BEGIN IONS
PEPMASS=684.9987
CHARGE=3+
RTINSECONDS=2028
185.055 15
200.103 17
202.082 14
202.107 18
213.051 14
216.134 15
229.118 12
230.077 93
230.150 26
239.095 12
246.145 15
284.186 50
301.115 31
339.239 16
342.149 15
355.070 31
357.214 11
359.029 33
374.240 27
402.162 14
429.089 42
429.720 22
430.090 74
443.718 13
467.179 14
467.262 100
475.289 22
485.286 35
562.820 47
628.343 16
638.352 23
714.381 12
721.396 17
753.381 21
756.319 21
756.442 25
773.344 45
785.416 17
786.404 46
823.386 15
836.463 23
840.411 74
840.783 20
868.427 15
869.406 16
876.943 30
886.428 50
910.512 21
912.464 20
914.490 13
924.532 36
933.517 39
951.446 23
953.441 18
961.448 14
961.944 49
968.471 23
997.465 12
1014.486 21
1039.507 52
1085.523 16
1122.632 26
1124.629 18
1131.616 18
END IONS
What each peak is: QA internal (200.103), a(2) (202.082), b(2)-NH3 (213.051), y(2)-NH3 (229.118), b(2) (230.077), TK internal (230.150), y(2) (246.145), b(3) (301.115), y(3)-NH3 (357.214), y(3) (374.240), b(4) (402.162), b(8)++ (443.718), SDYT internal (467.179), y(4) (475.289), y(5) (638.352), y(6) (753.381), b(7)-NH3 (756.319), b(7) (773.344), y(7)-NH3 (823.386), y(7) (840.411), b(8)-NH3 (869.406), y(15)++ (876.943), b(8) (886.428), y(16)++ (912.464), y(8)-NH3 (951.446), b(17)++ (961.448), y(8) (968.471), b(9)-NH3 (997.465), b(9) (1014.486), y(9) (1039.507), b(10) (1085.523)
Peptide: DNATEKNIQAQSDYTKNL
Confidence: confident
Molecular formula: C85H137N25O34
Intensity explained: 46%
Bonds covered: 14 of 17
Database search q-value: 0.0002
Observed mass: 2051.974 Da

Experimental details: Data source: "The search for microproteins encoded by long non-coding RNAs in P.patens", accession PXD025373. The biological source of the sample is Physcomitrium patens. Recorded for this sample: material: gametophore; extract: endogenous peptides. These peptides were analyzed without prior protease digestion. Run on Q Exactive HF, fragmented with HCD.